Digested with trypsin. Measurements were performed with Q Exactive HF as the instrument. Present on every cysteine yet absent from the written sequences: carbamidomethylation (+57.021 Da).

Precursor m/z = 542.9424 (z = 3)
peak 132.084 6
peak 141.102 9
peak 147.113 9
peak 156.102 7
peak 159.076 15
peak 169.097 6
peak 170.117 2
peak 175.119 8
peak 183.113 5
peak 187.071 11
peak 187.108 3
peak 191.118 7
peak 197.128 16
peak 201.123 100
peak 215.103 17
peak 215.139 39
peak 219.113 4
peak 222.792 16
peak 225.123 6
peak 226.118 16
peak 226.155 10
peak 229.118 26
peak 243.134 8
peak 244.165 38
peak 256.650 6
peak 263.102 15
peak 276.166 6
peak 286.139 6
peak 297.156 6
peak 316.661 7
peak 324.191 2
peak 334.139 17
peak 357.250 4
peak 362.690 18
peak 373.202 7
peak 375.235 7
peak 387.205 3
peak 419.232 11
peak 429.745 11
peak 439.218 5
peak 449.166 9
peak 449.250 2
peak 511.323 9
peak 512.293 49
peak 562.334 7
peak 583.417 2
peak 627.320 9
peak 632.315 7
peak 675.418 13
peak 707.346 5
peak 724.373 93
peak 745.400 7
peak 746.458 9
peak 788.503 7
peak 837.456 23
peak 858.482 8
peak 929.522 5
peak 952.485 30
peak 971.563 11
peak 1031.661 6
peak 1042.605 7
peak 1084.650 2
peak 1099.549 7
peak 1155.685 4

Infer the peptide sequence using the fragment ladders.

The precursor m/z of 542.9424 at charge 3+ translates to a neutral mass of 1625.805 Da.

The y ladder begins at 19.018 (water plus a proton) and is read from the C-terminus:
y1 175.119: +156.101 = R
y2 276.166: +101.047 = T
y3 375.235: +99.069 = V
y4 512.293: +137.058 = H
y5 627.320: +115.027 = D
y6 724.373: +97.053 = P
y7 837.456: +113.083 = L/I
y8 952.485: +115.029 = D
y9 1099.549: +147.064 = F
What remains between the final y ion and the whole peptide (MH+)? 527.26 = an open gap

That gives <527.26>FDLPDHVTR; these steps do not settle the rest. Leu and Ile weigh the same, so both are written L.

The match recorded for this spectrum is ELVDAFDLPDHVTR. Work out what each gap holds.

- ELVDA: calculated 527.259, observed 527.26
Peptide mass: 1625.805 Da (calculated).

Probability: 99%
Interpreted peaks:
175.119  y_1
276.166  y_2
375.235  y_3
512.293  y_4
256.650  y_4²⁺
627.320  y_5
724.373  y_6
362.690  y_6²⁺
837.456  y_7
419.232  y_7²⁺
952.485  y_8
1099.549  y_9
243.134  b_2
707.346  y_6-NH3
225.123  b_2-H2O
324.191  b_3-H2O
439.218  b_4-H2O
215.139  a_2
286.139  internal-VDA
334.139  internal-DAF
449.166  internal-DAFD